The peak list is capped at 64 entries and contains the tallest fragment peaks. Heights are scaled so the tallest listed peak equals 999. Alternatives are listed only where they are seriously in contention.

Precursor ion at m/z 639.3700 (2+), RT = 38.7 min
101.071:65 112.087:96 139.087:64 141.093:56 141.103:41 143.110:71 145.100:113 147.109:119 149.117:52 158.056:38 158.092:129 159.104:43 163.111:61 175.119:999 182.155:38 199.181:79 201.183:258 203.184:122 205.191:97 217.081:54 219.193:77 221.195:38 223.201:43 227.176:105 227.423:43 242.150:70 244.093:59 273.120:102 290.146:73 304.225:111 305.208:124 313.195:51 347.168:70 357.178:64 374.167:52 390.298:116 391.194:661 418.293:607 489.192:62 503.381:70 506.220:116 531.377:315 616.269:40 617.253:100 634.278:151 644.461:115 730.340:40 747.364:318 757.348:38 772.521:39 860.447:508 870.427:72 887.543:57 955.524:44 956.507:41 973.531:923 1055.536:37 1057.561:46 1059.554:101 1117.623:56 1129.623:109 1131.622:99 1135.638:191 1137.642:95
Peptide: [iTRAQ8plex]-LLLQDTDR [0.99]
PTMs: an iTRAQ 8-plex tag on the N-terminus; Elemental formula: C48[13C]7H96N15[15N]O18; Calculated monoisotopic mass: 1276.7294 Da; Explained intensity: 60%; Bonds covered: 7 of 7; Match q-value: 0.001
Interpreted peaks:
101.071	imm. Q
112.087	imm. R-NH3
158.092	y1-NH3+
175.119	y1+
199.181	internal-LL-CO
217.081	internal-DT
227.176	internal-LL
242.150	internal-LQ
244.093	internal-QD
273.120	y2-NH3+
290.146	y2+
357.178	internal-LQD
374.167	y3-NH3+
390.298	a1+
391.194	y3+
418.293	b1+
489.192	y4-NH3+
503.381	a2+
506.220	y4+
531.377	b2+
616.269	y5-H2O+
617.253	y5-NH3+
634.278	y5+
644.461	b3+
730.340	y6-NH3+
747.364	y6+
772.521	b4+
860.447	y7+
887.543	b5+

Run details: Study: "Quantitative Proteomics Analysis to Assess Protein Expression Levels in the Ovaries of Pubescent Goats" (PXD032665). This sample is of Capra hircus origin. Sample conditions: strain: Anhui white goat; material: ovary; itraq mix: prepubertal and pubertal ovaries. Proteolysis: trypsin. MS used: Q Exactive HF.